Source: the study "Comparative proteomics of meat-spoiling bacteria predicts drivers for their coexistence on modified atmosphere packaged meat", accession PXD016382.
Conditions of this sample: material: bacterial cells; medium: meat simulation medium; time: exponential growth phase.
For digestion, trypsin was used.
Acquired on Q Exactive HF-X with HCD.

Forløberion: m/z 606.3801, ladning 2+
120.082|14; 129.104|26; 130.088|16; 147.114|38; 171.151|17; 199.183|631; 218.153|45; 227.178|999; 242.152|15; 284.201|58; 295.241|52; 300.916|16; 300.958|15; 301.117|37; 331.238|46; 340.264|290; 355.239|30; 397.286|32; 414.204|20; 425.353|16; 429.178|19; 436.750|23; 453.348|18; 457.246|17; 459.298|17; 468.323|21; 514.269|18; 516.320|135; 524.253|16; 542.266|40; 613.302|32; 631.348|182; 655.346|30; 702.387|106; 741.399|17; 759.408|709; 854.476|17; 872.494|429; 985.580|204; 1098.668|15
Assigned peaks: 147.114 y1 +K, 218.153 y2 +A, 331.238 y3 +I, 459.298 y4 +Q, 516.320 y5 +G, 631.348 y6 +N(deam), 702.387 y7 +A, 759.408 y8 +G, 872.494 y9 +L, 436.750 y9(2+), 985.580 y10 +I, 1098.668 y11 +L, 227.178 b2 +LL, 340.264 b3 +I, 453.348 b4 +L, 129.104 y1-H2O, 130.088 y1-NH3, 199.183 a2, 425.353 a4, 242.152 internal-QI, 284.201 internal-ILG, 301.117 internal-N(deam)GQ, 355.239 internal-ILGA, 397.286 internal-LILG, 414.204 internal-N(deam)GQI
ID: LLILGAN(deam)GQIAK [0.99]
Chemical formula: C55H98N14O16; Calculated monoisotopic mass: 1210.7285 Da; Explained intensity: 92%; Cleavages seen: 11 of 11; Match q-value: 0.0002; Precursor neutral mass: 1210.746 Da; Stretches of unproven order: none